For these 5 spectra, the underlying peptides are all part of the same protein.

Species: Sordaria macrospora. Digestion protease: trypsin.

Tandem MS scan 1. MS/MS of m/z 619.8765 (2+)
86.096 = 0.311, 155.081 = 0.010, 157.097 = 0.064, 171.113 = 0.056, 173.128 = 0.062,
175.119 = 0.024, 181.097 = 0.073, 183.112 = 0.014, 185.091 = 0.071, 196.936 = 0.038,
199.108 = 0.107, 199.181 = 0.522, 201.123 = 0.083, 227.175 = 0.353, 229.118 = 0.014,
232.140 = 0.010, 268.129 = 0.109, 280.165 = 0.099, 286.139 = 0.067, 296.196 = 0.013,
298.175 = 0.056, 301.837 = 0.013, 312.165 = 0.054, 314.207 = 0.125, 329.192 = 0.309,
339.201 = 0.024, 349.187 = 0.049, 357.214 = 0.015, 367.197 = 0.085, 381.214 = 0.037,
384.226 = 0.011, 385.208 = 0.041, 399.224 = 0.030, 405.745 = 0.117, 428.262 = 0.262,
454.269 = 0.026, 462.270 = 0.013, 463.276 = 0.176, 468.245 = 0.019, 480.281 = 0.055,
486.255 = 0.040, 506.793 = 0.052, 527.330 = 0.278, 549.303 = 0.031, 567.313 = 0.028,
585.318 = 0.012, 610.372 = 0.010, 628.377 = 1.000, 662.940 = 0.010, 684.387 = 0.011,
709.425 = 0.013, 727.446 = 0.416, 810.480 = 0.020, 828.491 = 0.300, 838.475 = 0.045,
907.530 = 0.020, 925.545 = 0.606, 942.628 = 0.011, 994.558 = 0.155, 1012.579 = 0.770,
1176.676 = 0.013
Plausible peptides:
  LISPTVTVVPGR, secure, 99%
Assigned peaks: {"86.096": "L/I immonium", "155.081": "int PG", "157.097": "int SP-28", "171.113": "int PT-28", "173.128": "int IS-28", "175.119": "y1", "181.097": "int PT-18", "183.112": "int IS-18", "185.091": "int SP", "199.108": "int PT", "199.181": "a2", "201.123": "int IS", "227.175": "b2", "232.140": "y2", "268.129": "int SPT-18", "280.165": "int ISP-18", "286.139": "int SPT", "296.196": "b3-18", "298.175": "int ISP", "312.165": "y3-17", "314.207": "b3", "329.192": "y3", "385.208": "int SPTV", "399.224": "int ISPT", "405.745": "y8-18^2", "428.262": "y4", "454.269": "y9-18^2", "463.276": "y9^2", "506.793": "y10^2", "527.330": "y5", "610.372": "y6-18", "628.377": "y6", "727.446": "y7", "810.480": "y8-18", "828.491": "y8", "907.530": "y9-18", "925.545": "y9", "994.558": "y10-18", "1012.579": "y10"}

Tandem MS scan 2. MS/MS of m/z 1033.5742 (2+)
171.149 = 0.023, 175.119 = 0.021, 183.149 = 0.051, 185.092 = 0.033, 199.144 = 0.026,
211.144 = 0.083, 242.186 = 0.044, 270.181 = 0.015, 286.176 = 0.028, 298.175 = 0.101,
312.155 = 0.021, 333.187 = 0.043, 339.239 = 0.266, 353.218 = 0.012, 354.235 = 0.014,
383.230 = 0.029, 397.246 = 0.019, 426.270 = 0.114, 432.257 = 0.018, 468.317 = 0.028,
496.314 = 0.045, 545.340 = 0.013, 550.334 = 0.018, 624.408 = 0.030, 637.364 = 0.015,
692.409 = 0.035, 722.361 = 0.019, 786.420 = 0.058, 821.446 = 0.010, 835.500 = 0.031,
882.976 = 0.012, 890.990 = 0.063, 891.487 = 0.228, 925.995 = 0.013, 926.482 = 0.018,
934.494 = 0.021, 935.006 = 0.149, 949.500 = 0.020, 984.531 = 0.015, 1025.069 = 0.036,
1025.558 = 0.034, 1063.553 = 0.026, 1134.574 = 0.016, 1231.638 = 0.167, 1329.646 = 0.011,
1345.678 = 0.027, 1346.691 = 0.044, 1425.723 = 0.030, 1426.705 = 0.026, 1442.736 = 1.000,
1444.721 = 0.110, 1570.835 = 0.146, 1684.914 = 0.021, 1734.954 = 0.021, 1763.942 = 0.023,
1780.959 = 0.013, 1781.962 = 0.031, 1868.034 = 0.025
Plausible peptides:
  VVSPLKPNPANQEFLVSAR, secure, 99%
Assigned peaks: {"171.149": "a2", "175.119": "y1", "183.149": "int PL-28", "185.092": "int SP", "199.144": "b2", "211.144": "int PL", "242.186": "int LK", "286.176": "b3", "298.175": "int SPL", "333.187": "y3", "339.239": "int PLK", "383.230": "b4", "397.246": "int VSPL", "426.270": "int SPLK", "432.257": "y4", "468.317": "a5", "496.314": "b5", "545.340": "y5", "550.334": "int PLKPN", "624.408": "b6", "692.409": "y6", "821.446": "y7", "835.500": "b8", "890.990": "y16^2", "925.995": "y17-17^2", "934.494": "y17^2", "949.500": "y8", "1025.069": "prec-17^2", "1063.553": "y9", "1134.574": "y10", "1231.638": "y11", "1345.678": "y12", "1346.691": "y12 isotope", "1425.723": "y13-17", "1442.736": "y13", "1570.835": "y14", "1763.942": "y16-17", "1780.959": "y16"}

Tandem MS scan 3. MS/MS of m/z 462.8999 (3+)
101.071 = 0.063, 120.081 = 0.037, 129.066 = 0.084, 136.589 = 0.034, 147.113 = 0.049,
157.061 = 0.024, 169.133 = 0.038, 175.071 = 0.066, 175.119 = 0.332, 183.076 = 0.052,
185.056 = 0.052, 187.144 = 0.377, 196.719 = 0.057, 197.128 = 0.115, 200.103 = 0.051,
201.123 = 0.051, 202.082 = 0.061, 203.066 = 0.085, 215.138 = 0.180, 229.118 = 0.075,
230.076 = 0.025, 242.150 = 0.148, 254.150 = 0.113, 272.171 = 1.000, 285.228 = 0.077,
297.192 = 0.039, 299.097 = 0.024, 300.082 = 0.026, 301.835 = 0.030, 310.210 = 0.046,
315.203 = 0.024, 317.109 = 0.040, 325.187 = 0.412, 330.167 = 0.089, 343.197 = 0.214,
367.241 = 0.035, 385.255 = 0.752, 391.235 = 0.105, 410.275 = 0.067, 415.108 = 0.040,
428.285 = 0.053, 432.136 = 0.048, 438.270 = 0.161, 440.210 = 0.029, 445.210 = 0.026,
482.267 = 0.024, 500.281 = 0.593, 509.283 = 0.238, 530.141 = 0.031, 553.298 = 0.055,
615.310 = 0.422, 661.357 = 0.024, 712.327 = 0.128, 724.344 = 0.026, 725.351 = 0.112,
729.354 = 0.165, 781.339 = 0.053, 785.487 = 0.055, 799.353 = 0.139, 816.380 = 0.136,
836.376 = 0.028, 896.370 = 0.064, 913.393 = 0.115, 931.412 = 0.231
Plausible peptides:
  AGLTIDSNDDLPR, secure, 99%
Assigned peaks: {"101.071": "a2", "129.066": "b2", "136.589": "y2^2", "175.071": "int DS-28", "175.119": "y1", "185.056": "int DS-18", "187.144": "int LT-28", "197.128": "int LT-18", "201.123": "int ID-28", "202.082": "int SN", "203.066": "int DS", "215.138": "int LT", "229.118": "int ID", "230.076": "int ND", "242.150": "b3", "272.171": "y2", "299.097": "int DSN-18", "315.203": "a4", "317.109": "int DSN", "325.187": "b4-18", "330.167": "int TID", "343.197": "b4", "385.255": "y3", "432.136": "int DSND", "438.270": "b5-18", "482.267": "y4-18", "500.281": "y4", "553.298": "b6-18", "615.310": "y5", "712.327": "y6-17", "729.354": "y6", "799.353": "y7-17", "816.380": "y7", "913.393": "y8-18", "931.412": "y8"}

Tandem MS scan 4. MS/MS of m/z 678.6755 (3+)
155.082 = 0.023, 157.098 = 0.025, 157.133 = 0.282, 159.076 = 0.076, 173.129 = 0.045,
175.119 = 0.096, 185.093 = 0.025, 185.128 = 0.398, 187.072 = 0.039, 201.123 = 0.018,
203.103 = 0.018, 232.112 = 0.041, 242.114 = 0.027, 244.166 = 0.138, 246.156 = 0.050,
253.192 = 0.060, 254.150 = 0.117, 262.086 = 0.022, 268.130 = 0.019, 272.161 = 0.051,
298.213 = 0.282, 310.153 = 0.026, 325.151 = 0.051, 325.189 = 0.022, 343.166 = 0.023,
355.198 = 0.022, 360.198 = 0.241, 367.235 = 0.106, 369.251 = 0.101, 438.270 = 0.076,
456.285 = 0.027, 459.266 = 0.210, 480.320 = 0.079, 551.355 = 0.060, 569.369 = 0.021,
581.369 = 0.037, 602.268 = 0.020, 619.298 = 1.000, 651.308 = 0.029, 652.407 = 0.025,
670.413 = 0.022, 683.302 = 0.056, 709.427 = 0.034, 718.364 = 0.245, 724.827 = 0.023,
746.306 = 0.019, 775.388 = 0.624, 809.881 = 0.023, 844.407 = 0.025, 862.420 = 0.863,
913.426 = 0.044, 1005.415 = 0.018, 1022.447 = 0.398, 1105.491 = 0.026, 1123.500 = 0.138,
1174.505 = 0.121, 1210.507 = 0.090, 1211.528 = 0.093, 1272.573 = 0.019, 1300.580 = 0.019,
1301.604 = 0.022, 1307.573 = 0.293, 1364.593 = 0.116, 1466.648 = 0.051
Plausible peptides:
  ALLASLTGPSTC[+57.0215]SGVC[+57.0215]VNAR, secure, 99%
Assigned peaks: {"155.082": "int GP", "157.098": "int GV", "157.133": "a2", "159.076": "int AS", "173.129": "int SL-28", "175.119": "y1", "185.093": "int PS", "185.128": "b2", "201.123": "int SL", "242.114": "int GPS", "246.156": "y2", "254.150": "int LAS-18", "262.086": "int TC[+57.0215]", "272.161": "int LAS", "298.213": "b3", "310.153": "y5^2", "360.198": "y3", "369.251": "b4", "438.270": "b5-18", "456.285": "b5", "459.266": "y4", "551.355": "b6-18", "569.369": "b6", "602.268": "y5-17", "619.298": "y5", "652.407": "b7-18", "670.413": "b7", "709.427": "b8-18", "718.364": "y6", "775.388": "y7", "844.407": "y8-18", "862.420": "y8", "1005.415": "y9-17", "1022.447": "y9", "1105.491": "y10-18", "1123.500": "y10", "1307.573": "y12", "1364.593": "y13"}

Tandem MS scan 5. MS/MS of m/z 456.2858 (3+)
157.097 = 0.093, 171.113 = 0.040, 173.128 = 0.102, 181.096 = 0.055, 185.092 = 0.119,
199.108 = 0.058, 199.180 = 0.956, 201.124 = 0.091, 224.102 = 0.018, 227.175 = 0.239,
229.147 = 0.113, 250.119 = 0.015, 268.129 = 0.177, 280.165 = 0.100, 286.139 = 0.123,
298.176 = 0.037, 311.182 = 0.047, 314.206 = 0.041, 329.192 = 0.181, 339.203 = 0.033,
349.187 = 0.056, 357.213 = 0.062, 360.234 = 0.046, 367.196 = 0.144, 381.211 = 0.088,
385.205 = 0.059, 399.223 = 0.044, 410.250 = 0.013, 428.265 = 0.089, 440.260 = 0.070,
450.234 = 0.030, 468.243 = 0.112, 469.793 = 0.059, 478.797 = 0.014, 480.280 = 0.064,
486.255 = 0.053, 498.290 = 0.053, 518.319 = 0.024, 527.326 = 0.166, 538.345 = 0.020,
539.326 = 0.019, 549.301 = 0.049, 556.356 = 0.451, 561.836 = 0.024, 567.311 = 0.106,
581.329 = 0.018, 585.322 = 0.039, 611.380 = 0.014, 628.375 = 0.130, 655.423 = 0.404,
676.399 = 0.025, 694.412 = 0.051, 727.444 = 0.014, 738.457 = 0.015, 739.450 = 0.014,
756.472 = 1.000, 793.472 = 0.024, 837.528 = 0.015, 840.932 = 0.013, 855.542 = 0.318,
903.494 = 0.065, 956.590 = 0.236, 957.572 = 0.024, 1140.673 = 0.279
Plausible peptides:
  LISPTVTVVPGRK, secure, 99%
Assigned peaks: {"157.097": "int SP-28", "171.113": "int PT-28", "173.128": "int IS-28", "181.096": "int PT-18", "185.092": "int SP", "199.108": "int PT", "199.180": "a2", "201.124": "int IS", "227.175": "b2", "229.147": "y4^2", "268.129": "int SPT-18", "280.165": "int ISP-18", "286.139": "int SPT", "298.176": "int ISP", "311.182": "int PGR", "314.206": "b3", "360.234": "y3", "385.205": "int SPTV", "399.223": "int ISPT", "410.250": "int VPGR", "440.260": "y4-17", "469.793": "y9-18^2", "478.797": "y9^2", "498.290": "int PTVTV", "518.319": "y10-18^2", "527.326": "y10^2", "539.326": "y5-17", "556.356": "y5", "561.836": "y11-18^2", "611.380": "b6", "655.423": "y6", "694.412": "b7-18", "738.457": "y7-18", "739.450": "y7-17", "756.472": "y7", "793.472": "b8-18", "837.528": "y8-18", "855.542": "y8", "956.590": "y9", "1140.673": "y11"}

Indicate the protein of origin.
Uncharacterized protein (SMACR_08662, A0A8S8ZLD6).

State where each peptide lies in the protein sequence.
ALLASLTGPSTCSGVCVNAR (154-173), AGLTIDSNDDLPR (217-229), VVSPLKPNPANQEFLVSAR (330-348), LISPTVTVVPGR (349-360), LISPTVTVVPGRK (349-361).

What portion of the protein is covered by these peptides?
65 of the 450 residues, or 14%.